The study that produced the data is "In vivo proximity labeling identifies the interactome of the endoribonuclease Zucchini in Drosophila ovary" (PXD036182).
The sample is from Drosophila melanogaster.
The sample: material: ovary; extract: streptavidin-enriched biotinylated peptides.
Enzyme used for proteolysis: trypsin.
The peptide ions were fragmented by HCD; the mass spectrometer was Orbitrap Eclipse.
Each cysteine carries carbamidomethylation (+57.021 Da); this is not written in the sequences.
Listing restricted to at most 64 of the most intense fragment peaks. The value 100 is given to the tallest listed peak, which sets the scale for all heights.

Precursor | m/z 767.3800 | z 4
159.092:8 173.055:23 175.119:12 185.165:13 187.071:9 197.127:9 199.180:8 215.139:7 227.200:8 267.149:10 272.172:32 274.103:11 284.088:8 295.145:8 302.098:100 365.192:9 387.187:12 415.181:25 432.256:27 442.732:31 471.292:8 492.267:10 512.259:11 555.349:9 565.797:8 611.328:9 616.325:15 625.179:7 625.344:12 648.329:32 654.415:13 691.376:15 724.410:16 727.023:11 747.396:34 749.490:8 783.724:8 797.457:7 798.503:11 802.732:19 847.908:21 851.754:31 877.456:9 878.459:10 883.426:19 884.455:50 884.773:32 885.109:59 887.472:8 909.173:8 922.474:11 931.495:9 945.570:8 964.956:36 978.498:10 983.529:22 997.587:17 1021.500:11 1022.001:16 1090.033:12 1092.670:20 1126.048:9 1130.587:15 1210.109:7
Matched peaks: 175.119 (y1 +R) | 432.256 (y4 +LSG) | 648.329 (y6 +TD) | 747.396 (y7 +V) | 884.455 (y8 +H) | 442.732 (y8(2+)) | 983.529 (y9 +V) | 492.267 (y9(2+)) | 1130.587 (y10 +F) | 565.797 (y10(2+)) | 616.325 (y11(2+) +T) | 847.908 (y15(2+)) | 883.426 (y16(2+) +A) | 964.956 (y17(2+) +Y) | 1021.500 (y18(2+) +I) | 1090.033 (y19(2+) +H) | 727.023 (y19(3+)) | 783.724 (y21(3+) +VA) | 802.732 (y22(3+) +G) | 851.754 (y23(3+) +F) | 884.773 (y24(3+) +V) | 922.474 (y25(3+) +I) | 173.055 (b2 +DG) | 302.098 (b3 +E) | 415.181 (b4 +I) | 284.088 (b3-H2O) | 274.103 (a3) | 387.187 (a4) | 187.071 (internal-GE) | 365.192 (internal-GVAH) | 885.109 (y24(3+) M+1) | 1022.001 (y18(2+) M+1)
Best match: DGEIVFGVAHIYASFNDTFVHVTDLSGR, probability 0.99
Modified residues: none
Formula: C139H204N36O43
Calculated monoisotopic mass: 3065.4883 Da
Precursor mass error: +0.8 ppm
Share of listed intensity explained: 68%
Bond coverage: 19 of 27
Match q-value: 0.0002
Species: Drosophila melanogaster
Measured neutral mass: 3065.491 Da
Order taken from the database: D1-G2, V8-A9, S14-D17, T23-D24, L25-G27